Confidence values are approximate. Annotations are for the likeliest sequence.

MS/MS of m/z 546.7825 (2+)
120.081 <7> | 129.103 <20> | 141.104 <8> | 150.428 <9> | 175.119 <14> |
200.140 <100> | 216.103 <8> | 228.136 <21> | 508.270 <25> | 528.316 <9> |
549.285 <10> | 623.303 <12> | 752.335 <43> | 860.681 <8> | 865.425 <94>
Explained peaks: 175.119: y1, 508.270: y3, 623.303: y4, 752.335: y5, 865.425: y6, 228.136: b2, 200.140: a2, 120.081: immonium F
Rank 1: NILEDFWR
Probability: 0.99
Mods: none | Molecular formula: C51H73N13O14 | Monoisotopic mass: 1091.5400 Da | Error: +9.6 ppm | Share of listed intensity explained: 82% | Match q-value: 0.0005 | From protein: Threonine--tRNA ligase (thrS, A0A8S0Y1T8) | Organism: Acididesulfobacillus acetoxydans | Measured neutral mass: 1091.550 Da | Residues the ladder does not order: N1-I2, F6-W7

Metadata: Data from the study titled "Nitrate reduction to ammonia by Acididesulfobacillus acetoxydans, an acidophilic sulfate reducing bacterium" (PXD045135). Origin (species): Acididesulfobacillus acetoxydans. Sample conditions: strain: DSM 29876; material: cells; medium: anoxic basal medium with glycerol and yeast extract; time: mid-exponential phase; treatment: sulfate as electron acceptor (20 mM sulfate). Digestion: trypsin. How were the spectra acquired? On Orbitrap Exploris 480, using HCD.